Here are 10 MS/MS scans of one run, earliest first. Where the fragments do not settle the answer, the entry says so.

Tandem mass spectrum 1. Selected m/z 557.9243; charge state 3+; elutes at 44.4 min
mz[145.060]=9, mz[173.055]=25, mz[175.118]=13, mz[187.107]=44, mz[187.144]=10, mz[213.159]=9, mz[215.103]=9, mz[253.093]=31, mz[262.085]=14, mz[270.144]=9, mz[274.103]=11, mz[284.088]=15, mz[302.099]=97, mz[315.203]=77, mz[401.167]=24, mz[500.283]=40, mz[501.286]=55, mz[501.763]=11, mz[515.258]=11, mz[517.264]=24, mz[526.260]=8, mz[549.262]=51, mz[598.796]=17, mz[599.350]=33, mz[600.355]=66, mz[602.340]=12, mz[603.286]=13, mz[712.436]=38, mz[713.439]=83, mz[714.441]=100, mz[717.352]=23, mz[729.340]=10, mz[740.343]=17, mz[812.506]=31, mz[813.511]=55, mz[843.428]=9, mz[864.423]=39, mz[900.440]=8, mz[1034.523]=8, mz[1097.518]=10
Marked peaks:
m/z 175.118: y1+
m/z 603.286: y6+
m/z 740.343: y7+
m/z 1097.518: y10+
m/z 549.262: y10++
m/z 598.796: y11++
m/z 729.340: y13++
m/z 215.103: b2+
m/z 517.264: y10-CH4SO++
m/z 187.107: a2+
First choice: DVTC(cam)VPLM(ox)HGGGQER (0.90)
Mods: carbamidomethylation on C4 and oxidation on M8; Monoisotopic mass: 1670.7505 Da; Mass error: +0.4 ppm; Matched intensity: 18%; From protein: IscS-like cysteine desulfurase (iscS, P9WQ71); Measured neutral mass: 1670.751 Da

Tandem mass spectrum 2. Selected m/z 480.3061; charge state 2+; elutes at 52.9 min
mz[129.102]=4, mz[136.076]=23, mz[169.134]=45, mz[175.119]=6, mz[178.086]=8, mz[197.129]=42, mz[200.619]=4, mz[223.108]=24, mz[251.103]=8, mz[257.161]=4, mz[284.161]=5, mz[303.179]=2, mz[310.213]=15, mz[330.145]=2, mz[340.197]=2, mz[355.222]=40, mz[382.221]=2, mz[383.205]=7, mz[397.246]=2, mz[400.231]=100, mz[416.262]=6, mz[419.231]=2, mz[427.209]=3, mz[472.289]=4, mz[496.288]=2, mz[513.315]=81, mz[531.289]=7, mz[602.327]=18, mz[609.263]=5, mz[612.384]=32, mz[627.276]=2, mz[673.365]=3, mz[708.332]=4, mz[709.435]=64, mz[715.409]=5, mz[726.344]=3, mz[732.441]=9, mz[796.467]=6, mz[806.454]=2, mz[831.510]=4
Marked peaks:
m/z 175.119: y1+
m/z 472.289: y4+
m/z 732.441: y6+
m/z 831.510: y7+
m/z 416.262: y7++
m/z 715.409: y6-NH3+
First choice: KVFIPVTR (0.90)
Mods: none; Monoisotopic mass: 958.5964 Da; Mass error: +1.3 ppm; Matched intensity: 6%; From protein: FO synthase (fbiC, P9WP77); Measured neutral mass: 958.598 Da
Probable second peptide in the scan: YSPVLPAGR, 2+, precursor 480.27. Ions: b2+ 251.103, y3+ 303.179, y4+ 400.231, y5+ 513.315, y6+ 612.384, y7+ 709.435, y8+ 796.467

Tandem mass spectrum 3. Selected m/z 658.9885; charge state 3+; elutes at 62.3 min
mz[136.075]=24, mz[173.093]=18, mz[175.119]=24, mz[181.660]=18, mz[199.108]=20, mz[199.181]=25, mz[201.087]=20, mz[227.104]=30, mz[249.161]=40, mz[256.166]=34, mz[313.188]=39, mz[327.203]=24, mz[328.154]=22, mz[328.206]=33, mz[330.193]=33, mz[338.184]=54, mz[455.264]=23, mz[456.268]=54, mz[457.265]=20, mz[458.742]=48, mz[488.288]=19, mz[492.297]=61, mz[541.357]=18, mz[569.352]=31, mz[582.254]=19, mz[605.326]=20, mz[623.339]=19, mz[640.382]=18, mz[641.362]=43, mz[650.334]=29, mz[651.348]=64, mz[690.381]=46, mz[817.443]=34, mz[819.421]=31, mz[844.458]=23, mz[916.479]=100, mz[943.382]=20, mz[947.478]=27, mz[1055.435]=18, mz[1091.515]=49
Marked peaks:
m/z 175.119: y1+
m/z 488.288: y4+
m/z 690.381: y6+
m/z 819.421: y7+
m/z 916.479: y8+
m/z 458.742: y8++
m/z 201.087: b2+
m/z 173.093: a2+
m/z 328.154: int PET
First choice: AELTETSPETPETTEAIR (0.90)
Mods: none; Monoisotopic mass: 1973.9429 Da; Mass error: +0.4 ppm; Matched intensity: 25%; From protein: Epoxide hydrolase EphG (ephG, O33283); Measured neutral mass: 1973.944 Da

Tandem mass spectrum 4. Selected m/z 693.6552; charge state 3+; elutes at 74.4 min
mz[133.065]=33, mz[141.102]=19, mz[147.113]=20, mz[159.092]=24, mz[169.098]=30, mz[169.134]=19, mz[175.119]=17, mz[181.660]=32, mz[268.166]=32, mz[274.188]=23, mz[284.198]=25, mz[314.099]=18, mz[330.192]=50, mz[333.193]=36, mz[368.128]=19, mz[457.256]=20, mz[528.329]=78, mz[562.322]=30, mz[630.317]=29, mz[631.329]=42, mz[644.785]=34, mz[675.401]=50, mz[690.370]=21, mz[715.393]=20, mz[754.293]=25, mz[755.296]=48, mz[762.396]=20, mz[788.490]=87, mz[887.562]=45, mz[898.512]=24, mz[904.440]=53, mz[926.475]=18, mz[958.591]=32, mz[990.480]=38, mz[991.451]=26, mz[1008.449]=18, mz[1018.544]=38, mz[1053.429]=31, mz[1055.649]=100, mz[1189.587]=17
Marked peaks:
m/z 175.119: y1+
m/z 1008.449: y8+
First choice: MLEQVNDIQSNIDQM(ox)ER (0.60); alternatively something else (0.40)
Measured neutral mass: 2077.944 Da
Probable second peptide in the scan: DSEPAVILTTAAAK, 2+, precursor 693.88. Ions: y1+ 147.113, y6+ 562.322, y7+ 675.401, y8+ 788.490, y9+ 887.562, y10+ 958.591, y11+ 1055.649

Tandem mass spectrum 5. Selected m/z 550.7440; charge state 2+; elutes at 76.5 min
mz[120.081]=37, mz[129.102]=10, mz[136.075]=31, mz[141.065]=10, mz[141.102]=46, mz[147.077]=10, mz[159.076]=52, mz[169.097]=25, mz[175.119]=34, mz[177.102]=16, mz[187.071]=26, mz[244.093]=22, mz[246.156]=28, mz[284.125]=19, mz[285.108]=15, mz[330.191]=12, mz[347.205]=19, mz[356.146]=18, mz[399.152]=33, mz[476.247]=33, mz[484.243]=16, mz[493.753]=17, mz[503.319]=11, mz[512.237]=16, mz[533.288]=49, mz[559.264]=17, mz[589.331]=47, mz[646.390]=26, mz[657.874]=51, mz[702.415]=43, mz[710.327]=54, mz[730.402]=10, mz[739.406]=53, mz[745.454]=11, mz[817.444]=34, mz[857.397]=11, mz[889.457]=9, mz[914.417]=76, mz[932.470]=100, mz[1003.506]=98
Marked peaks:
m/z 175.119: y1+
m/z 857.397: y7+
m/z 914.417: y8+
m/z 187.071: b2+
m/z 244.093: b3+
m/z 159.076: a2+
First choice: DAGEGIDMHR (0.90)
Mods: none; Monoisotopic mass: 1099.4717 Da; Mass error: +1.6 ppm; Matched intensity: 18%; From protein: Methyltransferase (ERS007657_02360, A0A0U0T4F5); Measured neutral mass: 1099.473 Da

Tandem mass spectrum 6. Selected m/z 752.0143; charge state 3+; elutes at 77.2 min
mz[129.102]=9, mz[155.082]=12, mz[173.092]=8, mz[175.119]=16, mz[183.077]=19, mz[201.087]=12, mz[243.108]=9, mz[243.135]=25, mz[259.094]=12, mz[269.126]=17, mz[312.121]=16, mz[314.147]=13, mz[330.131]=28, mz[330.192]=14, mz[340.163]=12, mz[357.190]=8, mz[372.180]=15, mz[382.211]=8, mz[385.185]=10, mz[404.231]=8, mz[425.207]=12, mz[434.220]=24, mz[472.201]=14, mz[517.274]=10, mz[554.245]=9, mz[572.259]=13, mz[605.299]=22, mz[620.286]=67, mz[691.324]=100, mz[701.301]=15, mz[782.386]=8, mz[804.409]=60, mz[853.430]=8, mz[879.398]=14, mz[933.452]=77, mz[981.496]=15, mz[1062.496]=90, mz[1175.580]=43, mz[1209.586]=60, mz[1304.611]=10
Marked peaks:
m/z 517.274: y6+
m/z 782.386: y8+
m/z 853.430: y9+
m/z 981.496: y11+
m/z 1209.586: y13+
m/z 605.299: y13++
m/z 243.108: b4+
m/z 314.147: b5+
m/z 385.185: b6+
m/z 129.102: y1-H2O+
m/z 357.190: a6+
First choice: AGGGAALGGGGMGMPMGAAHQGQGGAK (0.90)
Mods: none; Monoisotopic mass: 2253.0201 Da; Mass error: +0.4 ppm; Matched intensity: 18%; From protein: ESX-1 secretion-associated protein EspB (espB, P9WJD9); Measured neutral mass: 2253.021 Da
Probable second peptide in the scan: EAELEEIAGEGAMR, 2+, precursor 752.85. Ions: y1+ 175.119, b2+ 201.087, b3+ 330.131, y4+ 434.220, b5+ 572.259, y6+ 620.286, y7+ 691.324, b6+ 701.301, y8+ 804.409, y9+ 933.452, y10+ 1062.496, y11+ 1175.580, y12+ 1304.611

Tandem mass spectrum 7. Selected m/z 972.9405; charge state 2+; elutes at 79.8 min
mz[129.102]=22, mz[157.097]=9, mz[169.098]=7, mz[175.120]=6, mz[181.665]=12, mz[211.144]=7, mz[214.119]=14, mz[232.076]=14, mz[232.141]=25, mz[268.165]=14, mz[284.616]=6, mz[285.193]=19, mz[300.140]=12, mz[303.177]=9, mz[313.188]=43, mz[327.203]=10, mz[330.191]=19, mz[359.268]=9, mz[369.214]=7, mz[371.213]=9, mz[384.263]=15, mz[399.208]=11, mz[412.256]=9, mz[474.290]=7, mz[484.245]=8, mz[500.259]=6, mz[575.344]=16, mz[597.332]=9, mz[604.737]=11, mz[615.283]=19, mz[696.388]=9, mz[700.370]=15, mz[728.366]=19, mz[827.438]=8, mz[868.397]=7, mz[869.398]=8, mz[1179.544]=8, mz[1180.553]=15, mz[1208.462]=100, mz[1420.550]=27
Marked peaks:
m/z 175.120: y1+
m/z 232.141: y2+
m/z 1208.462: y10+
m/z 604.737: y10++
m/z 1420.550: y12+
m/z 157.097: b2+
m/z 214.119: b3+
m/z 313.188: b4+
m/z 412.256: b5+
m/z 129.102: a2+
m/z 285.193: a4+
m/z 384.263: a5+
m/z 211.144: int IP
First choice: GVGVVIPDPC(cam)QQC(cam)MGDGR (0.90)
Mods: carbamidomethylation on C10 and carbamidomethylation on C13; Monoisotopic mass: 1943.8652 Da; Mass error: +0.6 ppm; Matched intensity: 51%; From protein: Chaperone protein DnaJ 2 (dnaJ2, P9WNV7); Measured neutral mass: 1943.866 Da

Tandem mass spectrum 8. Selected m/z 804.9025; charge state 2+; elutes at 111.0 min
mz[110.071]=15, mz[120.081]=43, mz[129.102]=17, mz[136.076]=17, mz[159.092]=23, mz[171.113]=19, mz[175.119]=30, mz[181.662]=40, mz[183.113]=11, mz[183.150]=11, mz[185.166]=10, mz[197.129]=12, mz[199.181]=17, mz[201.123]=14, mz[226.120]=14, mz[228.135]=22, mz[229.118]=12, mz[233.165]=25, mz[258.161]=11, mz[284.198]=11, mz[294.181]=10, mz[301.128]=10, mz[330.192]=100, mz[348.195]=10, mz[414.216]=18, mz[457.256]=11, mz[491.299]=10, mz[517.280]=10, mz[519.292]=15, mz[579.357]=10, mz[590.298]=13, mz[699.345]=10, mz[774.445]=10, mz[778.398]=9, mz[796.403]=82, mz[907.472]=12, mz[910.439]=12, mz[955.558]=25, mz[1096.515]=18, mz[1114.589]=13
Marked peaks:
m/z 699.345: y6+
m/z 796.403: y7+
m/z 1096.515: y9+
m/z 228.135: b2+
m/z 414.216: b3+
m/z 910.439: b7+
m/z 129.102: y1-H2O+
m/z 778.398: y7-H2O+
m/z 159.092: imm W
First choice: INWVWNPPWGPDK (0.90)
Mods: none; Monoisotopic mass: 1607.7885 Da; Mass error: +1.2 ppm; Matched intensity: 27%; From protein: Conserved protein (Rv1466, O53157); Measured neutral mass: 1607.790 Da

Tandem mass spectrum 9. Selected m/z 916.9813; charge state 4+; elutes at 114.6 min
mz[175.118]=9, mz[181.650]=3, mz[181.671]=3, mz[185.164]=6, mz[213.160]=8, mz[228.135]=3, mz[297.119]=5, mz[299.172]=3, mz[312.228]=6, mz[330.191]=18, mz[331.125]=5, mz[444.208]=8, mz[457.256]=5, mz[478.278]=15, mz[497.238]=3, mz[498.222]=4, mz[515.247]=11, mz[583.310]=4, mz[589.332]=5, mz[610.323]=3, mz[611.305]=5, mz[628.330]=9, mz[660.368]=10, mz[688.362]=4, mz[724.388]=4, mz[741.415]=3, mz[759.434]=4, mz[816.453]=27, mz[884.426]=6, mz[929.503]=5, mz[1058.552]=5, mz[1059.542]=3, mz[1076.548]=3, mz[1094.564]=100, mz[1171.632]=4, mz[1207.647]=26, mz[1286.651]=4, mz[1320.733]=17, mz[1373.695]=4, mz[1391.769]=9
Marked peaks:
m/z 175.118: y1+
m/z 589.332: y5+
m/z 660.368: y6+
m/z 759.434: y7+
m/z 816.453: y8+
m/z 213.160: b2+
m/z 312.228: b3+
m/z 741.415: y7-H2O+
m/z 185.164: a2+
m/z 228.135: int GVA
m/z 299.172: int AVQ
First choice: VLVVEDTSTTGNSALTAVHAVQDVGGEVVGVATVVDR (0.60); alternatively something else (0.40)
Measured neutral mass: 3663.896 Da

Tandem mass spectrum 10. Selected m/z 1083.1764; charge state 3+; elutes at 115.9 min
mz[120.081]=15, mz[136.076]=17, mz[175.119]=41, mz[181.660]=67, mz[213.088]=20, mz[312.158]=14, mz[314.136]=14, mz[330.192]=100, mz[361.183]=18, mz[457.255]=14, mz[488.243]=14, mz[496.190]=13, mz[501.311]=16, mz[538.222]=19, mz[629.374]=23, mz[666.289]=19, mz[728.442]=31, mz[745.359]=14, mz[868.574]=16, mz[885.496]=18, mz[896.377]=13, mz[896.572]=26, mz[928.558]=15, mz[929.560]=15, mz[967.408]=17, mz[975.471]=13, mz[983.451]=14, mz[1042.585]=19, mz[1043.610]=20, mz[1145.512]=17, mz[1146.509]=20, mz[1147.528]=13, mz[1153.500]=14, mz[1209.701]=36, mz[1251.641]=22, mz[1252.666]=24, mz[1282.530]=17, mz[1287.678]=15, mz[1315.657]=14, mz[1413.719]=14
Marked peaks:
m/z 175.119: y1+
m/z 501.311: y5+
m/z 629.374: y6+
m/z 728.442: y7+
m/z 928.558: y9+
m/z 1042.585: y10+
m/z 538.222: b5+
m/z 666.289: b6+
m/z 896.377: b8+
m/z 967.408: b9+
m/z 975.471: y18-NH3++
m/z 136.076: imm Y
m/z 929.560: y9+ isotope
First choice: DVADHQTEAADQIASYDDM(ox)LNSLVQAALAR (0.90)
Mods: oxidation on M19; Monoisotopic mass: 3246.5099 Da; Mass error: -0.8 ppm; Matched intensity: 30%; From protein: Magnesium transport protein CorA (corA, O50455); Measured neutral mass: 3246.507 Da
Probable second peptide in the scan: LRPALFVVPTDAPGFSYTPIEM(ox)ELVSPER, 3+, precursor 1083.23. Ions: y4+ 488.243, b8+ 896.572, b11+ 1209.701, y11+ 1315.657

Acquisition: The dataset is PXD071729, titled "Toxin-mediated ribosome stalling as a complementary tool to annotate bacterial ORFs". Sample: Mycobacterium tuberculosis H37Rv. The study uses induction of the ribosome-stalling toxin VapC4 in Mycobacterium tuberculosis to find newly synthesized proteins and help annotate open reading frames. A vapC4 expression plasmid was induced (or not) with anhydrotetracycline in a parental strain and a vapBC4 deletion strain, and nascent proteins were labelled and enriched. Proteins were digested with trypsin. Acquisition instrument: Orbitrap Eclipse.